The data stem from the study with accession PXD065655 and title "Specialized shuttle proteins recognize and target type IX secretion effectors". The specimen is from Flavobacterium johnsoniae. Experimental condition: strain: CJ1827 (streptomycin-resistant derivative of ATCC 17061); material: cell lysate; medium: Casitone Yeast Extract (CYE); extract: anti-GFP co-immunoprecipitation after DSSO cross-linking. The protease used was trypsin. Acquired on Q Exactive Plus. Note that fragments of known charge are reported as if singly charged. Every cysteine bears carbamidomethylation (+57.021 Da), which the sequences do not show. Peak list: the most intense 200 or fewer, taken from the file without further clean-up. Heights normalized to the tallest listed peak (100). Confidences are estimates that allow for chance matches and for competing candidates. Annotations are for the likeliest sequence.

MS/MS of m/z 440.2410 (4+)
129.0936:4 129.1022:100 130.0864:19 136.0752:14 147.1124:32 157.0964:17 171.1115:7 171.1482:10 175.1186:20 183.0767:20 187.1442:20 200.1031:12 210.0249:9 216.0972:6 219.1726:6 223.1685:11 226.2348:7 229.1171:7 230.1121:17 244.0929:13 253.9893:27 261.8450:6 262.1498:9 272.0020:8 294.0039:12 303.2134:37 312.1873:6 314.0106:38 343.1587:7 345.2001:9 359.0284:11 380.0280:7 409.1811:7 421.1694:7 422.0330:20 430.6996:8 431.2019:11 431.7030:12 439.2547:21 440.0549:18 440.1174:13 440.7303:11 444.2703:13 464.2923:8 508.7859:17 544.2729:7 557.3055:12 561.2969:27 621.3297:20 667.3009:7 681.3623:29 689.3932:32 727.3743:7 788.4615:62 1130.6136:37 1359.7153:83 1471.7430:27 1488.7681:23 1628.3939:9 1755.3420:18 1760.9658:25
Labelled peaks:
| m/z | ion |
|---|---|
| 175.1186 | y1+ |
| 303.2134 | y2+ |
| 561.2969 | y4+ |
| 689.3932 | y5+ |
| 345.2001 | y5++ |
| 788.4615 | y6+ |
| 444.2703 | y7++ |
| 508.7859 | y8++ |
| 1130.6136 | y9+ |
| 1359.7153 | y11+ |
| 1488.7681 | y12+ |
| 171.1115 | b2+ |
| 544.2729 | y4-NH3+ |
| 621.3297 | y10-NH3++ |
| 1471.7430 | y12-NH3+ |
| 129.1022 | internal GV-CO |
| 157.0964 | internal GV |
| 216.0972 | internal NE-CO |
| 229.1171 | internal VE |
| 230.1121 | internal TQ |
| 244.0929 | internal NE |
| 343.1587 | internal NEV |
Best match: IGVETQNEVVKEEKR, probability 0.99
Modified residues: none
Chemical formula: C74H128N22O27
Monoisotopic mass: 1756.9319 Da
Matched intensity: 53%
Backbone bonds with an ion: 11 of 14
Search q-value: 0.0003
Order not fixed by the main ion series: I1-G2, T5-Q6